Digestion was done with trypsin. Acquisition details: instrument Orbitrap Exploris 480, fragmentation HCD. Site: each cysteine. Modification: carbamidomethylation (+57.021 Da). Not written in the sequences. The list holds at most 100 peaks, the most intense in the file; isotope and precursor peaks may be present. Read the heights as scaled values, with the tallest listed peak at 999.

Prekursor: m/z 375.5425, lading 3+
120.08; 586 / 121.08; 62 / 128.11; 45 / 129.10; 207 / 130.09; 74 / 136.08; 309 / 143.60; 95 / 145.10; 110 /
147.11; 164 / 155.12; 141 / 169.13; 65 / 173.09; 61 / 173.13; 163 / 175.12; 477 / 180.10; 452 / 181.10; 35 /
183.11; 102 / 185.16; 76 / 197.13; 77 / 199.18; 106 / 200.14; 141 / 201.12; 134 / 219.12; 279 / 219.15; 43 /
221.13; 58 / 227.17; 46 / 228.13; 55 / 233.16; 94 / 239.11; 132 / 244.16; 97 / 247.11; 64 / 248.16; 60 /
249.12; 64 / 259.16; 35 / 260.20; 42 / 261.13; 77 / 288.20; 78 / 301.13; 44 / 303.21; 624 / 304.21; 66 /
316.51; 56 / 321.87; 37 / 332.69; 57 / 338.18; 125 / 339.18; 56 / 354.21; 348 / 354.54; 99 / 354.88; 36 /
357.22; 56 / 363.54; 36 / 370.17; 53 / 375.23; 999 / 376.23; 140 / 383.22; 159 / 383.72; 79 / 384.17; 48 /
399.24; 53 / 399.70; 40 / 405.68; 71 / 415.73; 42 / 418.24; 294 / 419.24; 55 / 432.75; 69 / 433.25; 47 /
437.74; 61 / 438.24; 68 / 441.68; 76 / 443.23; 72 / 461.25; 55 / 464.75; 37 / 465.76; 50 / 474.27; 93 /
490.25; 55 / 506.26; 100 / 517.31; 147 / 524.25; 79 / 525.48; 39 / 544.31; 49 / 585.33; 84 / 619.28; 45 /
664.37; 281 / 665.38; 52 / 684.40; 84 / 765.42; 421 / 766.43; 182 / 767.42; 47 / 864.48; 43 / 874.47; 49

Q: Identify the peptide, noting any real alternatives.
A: LM(ox)VTFVDKR (prob. 0.99)

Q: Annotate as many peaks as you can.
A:
175.12,y_1
303.21,y_2
418.24,y_3
517.31,y_4
259.16,y_4^2
664.37,y_5
332.69,y_5^2
765.42,y_6
383.22,y_6^2
864.48,y_7
432.75,y_7^2
506.26,y_8^2
261.13,b_2
461.25,b_4
143.60,y_2-NH3^2
474.27,y_8-CH4SO^2
197.13,b_2-CH4SO
443.23,b_4-H2O
544.31,b_5-CH4SO
433.25,a_4
354.21,prec-CH4SO^3
120.08,imm. F
121.08,imm. F 13C
304.21,y_2 13C
354.54,prec-CH4SO^3 13C
354.88,prec-CH4SO^3 13C2
383.72,y_6^2 13C
419.24,y_3 13C
665.38,y_5 13C
766.43,y_6 13C

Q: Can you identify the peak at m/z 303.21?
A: You are looking at y_2 at m/z 303.21, which corresponds to the last 2 residues (KR), charge 1+.

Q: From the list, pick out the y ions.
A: y1, y2, y3, y4, y5, y6, y7 and y8.

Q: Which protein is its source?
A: Major sperm protein (vpr-1, O44782), residues 120 to 128.

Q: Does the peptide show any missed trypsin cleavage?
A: 1, namely after K8.